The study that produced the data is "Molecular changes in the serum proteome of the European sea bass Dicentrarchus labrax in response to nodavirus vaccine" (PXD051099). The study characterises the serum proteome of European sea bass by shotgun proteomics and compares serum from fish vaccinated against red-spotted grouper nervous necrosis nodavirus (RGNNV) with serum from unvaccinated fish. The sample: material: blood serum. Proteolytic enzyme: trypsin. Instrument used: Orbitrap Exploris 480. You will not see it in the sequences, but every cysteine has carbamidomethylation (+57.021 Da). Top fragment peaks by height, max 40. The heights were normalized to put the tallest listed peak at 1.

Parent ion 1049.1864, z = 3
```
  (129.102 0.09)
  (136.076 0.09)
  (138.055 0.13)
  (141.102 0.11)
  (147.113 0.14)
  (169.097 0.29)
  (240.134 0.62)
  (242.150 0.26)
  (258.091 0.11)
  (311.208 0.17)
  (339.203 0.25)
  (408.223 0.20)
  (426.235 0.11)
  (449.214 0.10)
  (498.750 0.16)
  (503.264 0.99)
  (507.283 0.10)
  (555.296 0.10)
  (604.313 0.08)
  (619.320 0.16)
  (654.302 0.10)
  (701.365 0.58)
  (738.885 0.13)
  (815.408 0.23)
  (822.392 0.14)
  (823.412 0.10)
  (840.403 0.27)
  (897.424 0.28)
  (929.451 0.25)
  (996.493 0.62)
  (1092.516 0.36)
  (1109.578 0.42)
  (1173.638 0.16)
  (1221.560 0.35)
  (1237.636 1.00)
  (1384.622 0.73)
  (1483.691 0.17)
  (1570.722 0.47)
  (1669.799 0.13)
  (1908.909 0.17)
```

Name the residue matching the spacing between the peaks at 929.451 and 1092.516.
The interval measures 163.065 and matches tyrosine (Y), residue mass 163.063.

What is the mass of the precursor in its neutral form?
(m/z − 1.00728) × 3 = 3144.537 Da.

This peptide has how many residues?
Peptide length = 28 residues.

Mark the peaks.
147.11 y1 +K, 503.26 y4 +PCV, 604.31 y5 +T, 701.37 y6 +P, 815.41 y7 +N, 929.45 y8 +N, 1092.52 y9 +Y, 1221.56 y10 +E, 1384.62 y11 +Y, 1483.69 y12 +V, 1570.72 y13 +S, 1669.80 y14 +V, 1908.91 y17 +PAA, 654.30 b5, 840.40 b7 +SV, 897.42 b8 +G, 449.21 b8^2, 996.49 b9 +V, 498.75 b9^2, 1109.58 b10 +L, 555.30 b10^2, 1237.64 b11 +Q, 619.32 b11^2, 738.89 b14^2 +PAA, 129.10 y1-H2O, 822.39 b7-H2O, 1173.64 b11-CH4SO, 141.10 internal PA-CO, 169.10 internal PA, 240.13 internal PAA, 242.15 internal LQ, 258.09 internal PC, 339.20 internal LQP, 426.24 internal PAAVS, 136.08 immonium Y

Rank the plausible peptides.
IHQQM[Oxidation]SVGVLQPAAVSVYEYNNPTPCVK (98%)

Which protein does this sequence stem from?
Complement C3 (LOC127354389, A0A8C4HN87), residues 1435 to 1462.